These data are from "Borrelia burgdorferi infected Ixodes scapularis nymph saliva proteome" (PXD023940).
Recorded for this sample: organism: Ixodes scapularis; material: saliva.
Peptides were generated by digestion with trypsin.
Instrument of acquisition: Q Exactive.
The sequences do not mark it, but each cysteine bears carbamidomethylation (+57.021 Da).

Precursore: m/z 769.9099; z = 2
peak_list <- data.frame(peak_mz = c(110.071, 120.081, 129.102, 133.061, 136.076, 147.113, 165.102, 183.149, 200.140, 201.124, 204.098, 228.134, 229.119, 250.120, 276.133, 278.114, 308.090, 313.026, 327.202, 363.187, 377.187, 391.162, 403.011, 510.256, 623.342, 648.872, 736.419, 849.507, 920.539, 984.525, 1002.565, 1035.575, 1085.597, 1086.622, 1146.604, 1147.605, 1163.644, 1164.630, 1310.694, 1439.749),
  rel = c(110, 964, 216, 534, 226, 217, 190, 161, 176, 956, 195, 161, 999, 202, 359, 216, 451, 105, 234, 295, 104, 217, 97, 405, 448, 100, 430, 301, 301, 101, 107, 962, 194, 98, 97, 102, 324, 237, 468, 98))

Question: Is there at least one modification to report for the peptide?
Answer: No, nothing to report.

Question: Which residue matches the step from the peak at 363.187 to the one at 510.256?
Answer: Observed difference: 147.069. Matching residue: phenylalanine (F). Residue mass: 147.068.

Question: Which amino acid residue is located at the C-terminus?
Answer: Residue: lysine (K).

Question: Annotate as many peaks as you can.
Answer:
- 147.113: y1
- 363.187: y3
- 510.256: y4
- 623.342: y5
- 736.419: y6
- 849.507: y7
- 920.539: y8
- 1035.575: y9
- 1163.644: y10
- 1310.694: y11
- 1439.749: y12
- 229.119: b2
- 129.102: y1-H2O
- 1146.604: y10-NH3
- 201.124: a2
- 276.133: internal-FQ
- 391.162: internal-FQD
- 120.081: F immonium
- 1147.605: y10-NH3 13C

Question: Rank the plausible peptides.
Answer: VEFQDALLLFSEK
Certainty: almost certain, 99%
Other candidates: none

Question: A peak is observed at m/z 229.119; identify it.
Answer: The peak at m/z 229.119 comes from b2, that is, the first 2 residues (VE), charge 1+.

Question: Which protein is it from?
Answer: Heat shock protein 60 (8050439, B7PEV0, Ixodes scapularis), residues 235 to 247.

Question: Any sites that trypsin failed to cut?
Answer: The peptide contains none.